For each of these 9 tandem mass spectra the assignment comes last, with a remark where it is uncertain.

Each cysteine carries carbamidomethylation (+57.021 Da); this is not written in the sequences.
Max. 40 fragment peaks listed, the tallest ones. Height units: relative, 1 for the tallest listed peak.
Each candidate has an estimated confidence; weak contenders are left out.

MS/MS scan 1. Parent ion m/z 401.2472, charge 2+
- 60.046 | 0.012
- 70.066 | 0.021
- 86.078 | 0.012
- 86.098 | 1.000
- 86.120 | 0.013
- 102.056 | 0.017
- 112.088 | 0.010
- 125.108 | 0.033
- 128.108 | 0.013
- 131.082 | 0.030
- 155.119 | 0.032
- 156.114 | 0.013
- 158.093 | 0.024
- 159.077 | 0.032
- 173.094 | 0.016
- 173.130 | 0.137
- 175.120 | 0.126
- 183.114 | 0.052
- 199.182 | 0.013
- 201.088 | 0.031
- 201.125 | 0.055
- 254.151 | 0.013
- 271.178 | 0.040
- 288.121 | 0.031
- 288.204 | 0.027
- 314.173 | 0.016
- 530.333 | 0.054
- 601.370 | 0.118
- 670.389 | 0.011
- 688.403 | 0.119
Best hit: LSAEILR
Match confidence: confident, 99%
Alternative assignments: -
Interpreted peaks:
L/I immonium	86.098
a2	173.130
y1	175.120
y6	688.403
y5	601.370
b2	201.125
y4	530.333
b2-H2O	183.114
y2-NH3	271.178
int. SA	159.077
int. SAE	288.121
int. AE	201.088
int. SA-CO	131.082
y2	288.204
y1-NH3	158.093
E immonium	102.056
int. AEI	314.173
int. AE-CO	173.094
b3-H2O	254.151
S immonium	60.046
y6-H2O	670.389
R-NH3 immonium	112.088

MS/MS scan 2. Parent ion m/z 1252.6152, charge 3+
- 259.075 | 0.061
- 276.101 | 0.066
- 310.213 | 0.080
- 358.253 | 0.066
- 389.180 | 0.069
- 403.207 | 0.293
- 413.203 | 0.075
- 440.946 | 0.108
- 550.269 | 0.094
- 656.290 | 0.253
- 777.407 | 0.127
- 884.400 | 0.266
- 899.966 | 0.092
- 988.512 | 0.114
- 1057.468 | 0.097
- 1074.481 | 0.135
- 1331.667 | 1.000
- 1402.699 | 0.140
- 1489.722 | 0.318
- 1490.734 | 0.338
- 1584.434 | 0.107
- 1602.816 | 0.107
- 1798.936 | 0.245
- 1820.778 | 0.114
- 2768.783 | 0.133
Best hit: QM(+15.99)LESSGDPLPLSDQDVEPVLSAPESLQNLFNNR
Match confidence: fairly confident, 90%
Alternative assignments: -
Interpreted peaks:
y11	1331.667
y13 isotope	1490.734
y13	1489.722
y3	403.207
int. PLSDQD	656.290
y16	1798.936
y12	1402.699
b10	1074.481
y6	777.407
y14	1602.816
b10-NH3	1057.468
y4	550.269
y16 2+	899.966
int. PVL	310.213
int. PLSD	413.203
b3	389.180
b2	276.101
b2-NH3	259.075

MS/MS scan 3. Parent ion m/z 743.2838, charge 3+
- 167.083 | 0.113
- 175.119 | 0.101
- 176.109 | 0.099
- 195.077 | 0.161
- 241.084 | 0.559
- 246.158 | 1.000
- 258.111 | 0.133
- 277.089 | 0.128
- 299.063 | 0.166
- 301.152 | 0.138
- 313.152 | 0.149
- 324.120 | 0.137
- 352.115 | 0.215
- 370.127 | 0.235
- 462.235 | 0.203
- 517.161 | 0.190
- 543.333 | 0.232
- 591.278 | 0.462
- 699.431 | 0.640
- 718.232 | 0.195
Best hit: (-17.03)-QEEM(+15.99)NSQQEEEEM(+15.99)ETDAR
Match confidence: fairly confident, 90%
Alternative assignments: -
Interpreted peaks:
y2	246.158
b2	241.084
y5	591.278
b3	370.127
b3-H2O	352.115
y4	462.235
b6	718.232
b4	517.161
int. QE	258.111
int. EM(+15.99)	277.089
y1	175.119

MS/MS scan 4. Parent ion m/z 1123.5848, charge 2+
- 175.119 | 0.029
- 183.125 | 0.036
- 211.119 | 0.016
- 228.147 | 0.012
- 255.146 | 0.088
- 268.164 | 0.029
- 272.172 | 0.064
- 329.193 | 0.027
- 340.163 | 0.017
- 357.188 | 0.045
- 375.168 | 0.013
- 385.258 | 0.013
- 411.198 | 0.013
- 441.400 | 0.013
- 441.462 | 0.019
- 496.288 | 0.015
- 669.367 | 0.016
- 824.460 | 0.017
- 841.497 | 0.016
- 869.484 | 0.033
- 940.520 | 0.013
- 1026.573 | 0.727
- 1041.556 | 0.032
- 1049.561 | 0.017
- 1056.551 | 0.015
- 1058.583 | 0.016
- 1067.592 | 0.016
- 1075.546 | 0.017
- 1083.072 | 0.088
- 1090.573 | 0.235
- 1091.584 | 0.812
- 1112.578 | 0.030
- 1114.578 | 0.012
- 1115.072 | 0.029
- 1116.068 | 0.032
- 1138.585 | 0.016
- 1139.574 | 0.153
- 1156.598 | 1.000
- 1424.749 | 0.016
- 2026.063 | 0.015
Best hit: RAEALQSIATDPGLYQM(+15.99)LPR
Match confidence: confident, 98%
Alternative assignments: -
Interpreted peaks:
b11	1156.598
precursor-CH4SO 2+	1091.584
y9-CH4SO	1026.573
y9	1090.573
b11-NH3	1139.574
y2-NH3	255.146
y2	272.172
b3	357.188
b8	869.484
precursor-NH3 2+	1115.072
y1	175.119
int. PGL	268.164
a3	329.193
b3-NH3	340.163
b2-NH3	211.119
b11-H2O	1138.585
b6	669.367
y19-CH4SO	2026.063
y3	385.258
b9	940.520
b4-NH3	411.198
precursor-H2O 2+	1114.578
b2	228.147

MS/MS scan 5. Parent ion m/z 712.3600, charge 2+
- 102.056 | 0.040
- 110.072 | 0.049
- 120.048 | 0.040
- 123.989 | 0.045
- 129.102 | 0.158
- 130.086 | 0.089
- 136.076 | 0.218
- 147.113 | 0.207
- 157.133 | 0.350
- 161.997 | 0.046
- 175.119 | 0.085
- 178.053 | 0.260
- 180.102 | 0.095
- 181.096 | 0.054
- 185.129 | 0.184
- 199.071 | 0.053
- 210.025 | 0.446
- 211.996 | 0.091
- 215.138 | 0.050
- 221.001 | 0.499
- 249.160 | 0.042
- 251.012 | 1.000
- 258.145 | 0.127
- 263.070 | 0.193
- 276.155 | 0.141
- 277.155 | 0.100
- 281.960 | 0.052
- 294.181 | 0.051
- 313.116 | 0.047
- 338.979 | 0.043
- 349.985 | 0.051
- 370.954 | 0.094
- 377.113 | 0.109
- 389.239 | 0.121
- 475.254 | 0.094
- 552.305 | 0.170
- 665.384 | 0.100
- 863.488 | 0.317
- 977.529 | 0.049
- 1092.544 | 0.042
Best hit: ALM(+15.99)DNPTLYLEK
Match confidence: confident, 99%
Alternative assignments: -
Interpreted peaks:
a2	157.133
y7	863.488
Y immonium	136.076
y1	147.113
b2	185.129
y4	552.305
y1-H2O	129.102
y2	276.155
y2-H2O	258.145
y3	389.239
int. M(+15.99)DN	377.113
y5	665.384
int. PTLY	475.254
y1-NH3	130.086
y8	977.529
y9	1092.544
E immonium	102.056

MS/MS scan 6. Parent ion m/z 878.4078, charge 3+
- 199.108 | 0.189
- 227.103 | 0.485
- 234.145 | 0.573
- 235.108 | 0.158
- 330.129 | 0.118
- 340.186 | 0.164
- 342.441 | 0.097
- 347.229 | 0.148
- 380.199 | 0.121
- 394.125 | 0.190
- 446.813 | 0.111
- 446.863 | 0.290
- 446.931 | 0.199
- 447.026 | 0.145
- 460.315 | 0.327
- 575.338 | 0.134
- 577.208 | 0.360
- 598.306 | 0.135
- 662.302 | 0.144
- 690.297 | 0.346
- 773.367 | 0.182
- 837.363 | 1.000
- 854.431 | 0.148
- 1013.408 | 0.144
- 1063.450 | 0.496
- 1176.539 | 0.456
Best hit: M(+15.99)YEHLFPELVDDFQDYDLISK
Match confidence: fairly confident, 90%
Alternative assignments: -
Interpreted peaks:
b6	837.363
y2	234.145
b8	1063.450
int. PE	227.103
b9	1176.539
b4	577.208
b5	690.297
y4	460.315
int. DYD	394.125
int. PE-CO	199.108
b6-CH4SO	773.367
int. PEL	340.186
y3	347.229
a5	662.302
y5	575.338
int. VDD	330.129

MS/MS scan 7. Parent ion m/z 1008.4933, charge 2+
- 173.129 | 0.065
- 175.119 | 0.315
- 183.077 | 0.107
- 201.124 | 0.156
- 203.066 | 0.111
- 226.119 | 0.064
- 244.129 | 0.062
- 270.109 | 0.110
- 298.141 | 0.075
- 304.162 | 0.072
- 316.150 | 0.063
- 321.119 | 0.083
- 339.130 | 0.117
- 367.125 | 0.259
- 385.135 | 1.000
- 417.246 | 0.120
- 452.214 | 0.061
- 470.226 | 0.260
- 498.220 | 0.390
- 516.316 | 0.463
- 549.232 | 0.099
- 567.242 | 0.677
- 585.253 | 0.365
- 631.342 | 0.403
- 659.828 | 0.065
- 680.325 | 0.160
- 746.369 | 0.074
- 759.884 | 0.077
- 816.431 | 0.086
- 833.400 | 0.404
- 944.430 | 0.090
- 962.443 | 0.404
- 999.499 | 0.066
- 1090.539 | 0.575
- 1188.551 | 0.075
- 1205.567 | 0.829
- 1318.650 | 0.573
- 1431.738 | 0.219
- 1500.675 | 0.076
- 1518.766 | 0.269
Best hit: (-17.03)-QASDLSLIDKESDDVLER
Match confidence: confident, 99%
Alternative assignments: -
Interpreted peaks:
b4	385.135
y10	1205.567
b6-H2O	567.242
y9	1090.539
y11	1318.650
y4	516.316
y7	833.400
y8	962.443
y5	631.342
b5	498.220
b6	585.253
y1	175.119
y13	1518.766
a5	470.226
b4-H2O	367.125
y12	1431.738
b7-H2O	680.325
int. LS	201.124
y3	417.246
int. SD	203.066
b3	270.109
b2	183.077
y8-H2O	944.430
y14 2+	816.431
y13 2+	759.884
b14	1500.675
int. SDL-H2O	298.141
y6	746.369
y2	304.162
y11 2+	659.828
int. LS-CO	173.129
int. SDL	316.150
int. DK	244.129

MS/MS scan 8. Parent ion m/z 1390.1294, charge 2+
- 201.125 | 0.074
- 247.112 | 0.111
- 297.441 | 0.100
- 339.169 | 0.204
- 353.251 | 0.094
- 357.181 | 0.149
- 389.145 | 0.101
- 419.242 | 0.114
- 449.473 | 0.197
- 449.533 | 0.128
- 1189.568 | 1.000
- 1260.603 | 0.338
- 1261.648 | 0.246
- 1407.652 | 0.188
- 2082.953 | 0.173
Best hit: EVQYNPTYETM(+15.99)FAPEFGPENPFR
Match confidence: tentative, 60%
Alternative assignments: -
Interpreted peaks:
y10	1189.568
y11	1260.603
b3-H2O	339.169
b3	357.181
y3	419.242
a2	201.125

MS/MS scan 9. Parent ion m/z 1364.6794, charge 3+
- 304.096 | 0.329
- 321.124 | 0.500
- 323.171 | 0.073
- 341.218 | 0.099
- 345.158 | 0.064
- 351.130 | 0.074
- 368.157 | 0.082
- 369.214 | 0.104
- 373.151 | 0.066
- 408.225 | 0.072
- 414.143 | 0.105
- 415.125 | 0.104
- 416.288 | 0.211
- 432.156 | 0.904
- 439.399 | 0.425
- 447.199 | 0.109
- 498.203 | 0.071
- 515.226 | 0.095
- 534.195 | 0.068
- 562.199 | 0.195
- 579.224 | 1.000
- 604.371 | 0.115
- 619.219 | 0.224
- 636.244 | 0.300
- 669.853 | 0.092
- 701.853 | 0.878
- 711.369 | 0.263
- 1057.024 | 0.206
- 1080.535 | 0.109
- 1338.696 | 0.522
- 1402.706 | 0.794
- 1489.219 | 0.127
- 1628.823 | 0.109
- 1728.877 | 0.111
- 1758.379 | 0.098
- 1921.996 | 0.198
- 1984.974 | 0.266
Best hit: (+42.01)-M(+15.99)NQFGPSALINLSNFSSIKPEPASTPPQGSM(+15.99)ANSTAVVK
Match confidence: fairly confident, 90%
Alternative assignments: -
Interpreted peaks:
b4	579.224
b3	432.156
y14 2+	701.853
y14	1402.706
y14-CH4SO	1338.696
b2	304.096
b5	636.244
y20	1984.974
b5-NH3	619.219
y4	416.288
y21 2+	1057.024
b4-NH3	562.199
y6	604.371
y34 2+	1728.877
y11	1080.535
int. NQFG	447.199
b3-H2O	414.143
b3-NH3	415.125
int. PSAL	369.214
int. LIN	341.218
b4-CH4SO	515.226
y14-CH4SO 2+	669.853
b3-CH4SO	368.157
int. PPQ	323.171

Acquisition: organism=Homo sapiens. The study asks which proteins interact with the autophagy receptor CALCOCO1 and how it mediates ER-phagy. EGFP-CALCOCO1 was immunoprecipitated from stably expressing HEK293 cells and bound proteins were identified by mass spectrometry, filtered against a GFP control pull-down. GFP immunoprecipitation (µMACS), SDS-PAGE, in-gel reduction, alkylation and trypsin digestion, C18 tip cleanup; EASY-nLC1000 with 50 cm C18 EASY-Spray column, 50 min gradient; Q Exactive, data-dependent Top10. The sample: strain: Flp-In T-REx HEK293; material: cell lysate; genotype: stable expression of EGFP-CALCOCO1; treatment: bait: EGFP-CALCOCO1; extract: GFP immunoprecipitate. The sample was digested using trypsin. MS/MS on Q Exactive, fragmentation by HCD.